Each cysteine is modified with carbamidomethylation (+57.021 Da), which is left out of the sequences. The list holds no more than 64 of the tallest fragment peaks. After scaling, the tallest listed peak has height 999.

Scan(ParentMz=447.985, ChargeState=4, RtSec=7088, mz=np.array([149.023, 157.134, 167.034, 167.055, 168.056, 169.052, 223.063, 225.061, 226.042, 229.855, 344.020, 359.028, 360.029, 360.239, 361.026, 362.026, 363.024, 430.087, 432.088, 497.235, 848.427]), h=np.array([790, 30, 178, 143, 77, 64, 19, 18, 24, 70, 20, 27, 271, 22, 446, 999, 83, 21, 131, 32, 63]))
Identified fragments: 848.427 [y7], 497.235 [b5-H2O], 360.239 [y3]
Rank 1: EKDAALEAIDEMIGKR
ID confidence: low
Observed mass: 1787.911 Da

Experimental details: Organism: Caenorhabditis elegans. The sample: material: whole animals, neuronal proteins labelled by TurboID; genotype: pan-neuronal pkc-1(A160E) gain of function; pan-neuronal TurboID; time: young adult; extract: streptavidin-enriched proteins, total peptides. Protease used: trypsin. Spectra were recorded on Q Exactive HF using HCD fragmentation.